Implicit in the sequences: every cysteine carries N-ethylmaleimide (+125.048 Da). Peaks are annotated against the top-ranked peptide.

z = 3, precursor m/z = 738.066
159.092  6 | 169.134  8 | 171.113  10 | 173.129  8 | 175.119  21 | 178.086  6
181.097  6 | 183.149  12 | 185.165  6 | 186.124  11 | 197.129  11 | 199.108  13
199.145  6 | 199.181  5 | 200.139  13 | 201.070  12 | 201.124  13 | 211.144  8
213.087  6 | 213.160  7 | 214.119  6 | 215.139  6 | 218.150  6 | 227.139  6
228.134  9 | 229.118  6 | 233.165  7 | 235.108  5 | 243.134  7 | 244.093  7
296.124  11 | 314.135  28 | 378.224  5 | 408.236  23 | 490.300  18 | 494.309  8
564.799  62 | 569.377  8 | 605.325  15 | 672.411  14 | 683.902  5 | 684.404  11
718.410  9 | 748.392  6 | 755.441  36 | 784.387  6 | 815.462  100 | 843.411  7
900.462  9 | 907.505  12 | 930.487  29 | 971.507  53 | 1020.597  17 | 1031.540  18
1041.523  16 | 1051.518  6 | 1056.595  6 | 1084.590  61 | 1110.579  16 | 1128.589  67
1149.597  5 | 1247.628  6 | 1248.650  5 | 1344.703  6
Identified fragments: 175.119 (y1+ +R), 490.300 (y4+ +TTI), 605.325 (y5+ +D), 718.410 (y6+ +L), 815.462 (y7+ +P), 408.236 (y7++), 930.487 (y8+ +D), 1031.540 (y9+ +T), 1128.589 (y10+ +P), 564.799 (y10++), 672.411 (b6+), 900.462 (b7+ +C), 971.507 (b8+ +A), 1084.590 (b9+ +L), 186.124 (y3-H2O++), 1110.579 (y10-H2O+), 169.134 (b3-H2O++), 907.505 (b8-CH4SO+), 1020.597 (b9-CH4SO+), 1056.595 (a9+), 171.113 (internal GI), 181.097 (internal PT-H2O), 183.149 (internal LP-CO), 197.129 (internal TI-H2O), 199.108 (internal PT), 201.124 (internal LD-CO), 211.144 (internal LP), 213.087 (internal DP), 215.139 (internal TI), 229.118 (internal LD), 296.124 (internal PTD-H2O), 314.135 (internal PTD)
Ranking: {"KLLM(ox)GICALPTDPLDTTIR": "probable, 90%"}
Modified residues: oxidation on M4
Bond coverage: 11 of 18
Source protein: RanBP21 (Ranbp21, Q9BP41)
Position in protein: 828-846

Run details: Sample origin: Drosophila melanogaster. Sample conditions: strain: S2R+; material: cells; genotype: control knockdown (lacZ dsRNA). The protease used was trypsin. Note that the data were acquired on Q Exactive Plus with HCD fragmentation.